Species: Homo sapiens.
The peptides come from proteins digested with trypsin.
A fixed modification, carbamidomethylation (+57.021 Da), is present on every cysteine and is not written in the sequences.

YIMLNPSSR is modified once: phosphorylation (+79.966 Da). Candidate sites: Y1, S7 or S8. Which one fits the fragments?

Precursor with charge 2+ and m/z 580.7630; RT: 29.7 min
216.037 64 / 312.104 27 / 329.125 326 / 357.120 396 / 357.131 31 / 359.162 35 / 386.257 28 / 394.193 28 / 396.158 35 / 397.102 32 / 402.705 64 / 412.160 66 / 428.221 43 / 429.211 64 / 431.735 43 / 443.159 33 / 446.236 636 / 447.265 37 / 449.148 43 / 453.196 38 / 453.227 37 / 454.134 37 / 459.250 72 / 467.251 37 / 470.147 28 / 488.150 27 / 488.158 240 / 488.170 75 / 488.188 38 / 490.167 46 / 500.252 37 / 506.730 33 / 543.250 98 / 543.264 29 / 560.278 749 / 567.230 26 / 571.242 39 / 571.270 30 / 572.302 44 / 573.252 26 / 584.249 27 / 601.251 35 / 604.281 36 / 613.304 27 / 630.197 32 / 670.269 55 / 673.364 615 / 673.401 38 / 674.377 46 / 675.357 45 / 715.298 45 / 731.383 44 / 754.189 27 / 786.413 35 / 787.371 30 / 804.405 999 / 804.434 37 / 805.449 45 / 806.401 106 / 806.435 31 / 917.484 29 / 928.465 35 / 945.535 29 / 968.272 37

The modification is located at Y1, i.e. Y(ph)IMLNPSSR. Placement on Y1 fits y4 at 446.236, y5 at 560.278 and y7 at 804.405; placement on S7 does not. On the basis of y4 at 446.236, y5 at 560.278 and y7 at 804.405, the site that fits is Y1, not S8.

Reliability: 99%
Matched peaks: 329.125 is a2; 357.120 is b2; 394.193 is y7-NH3 2+; 402.705 is y7 2+; 428.221 is y4-H2O; 429.211 is y4-NH3; 446.236 is y4; 459.250 is y8 2+; 470.147 is b3-H2O; 488.158 is b3; 543.250 is y5-NH3; 560.278 is y5; 573.252 is a4; 601.251 is b4; 673.364 is y6; 715.298 is b5; 787.371 is y7-NH3; 804.405 is y7; 917.484 is y8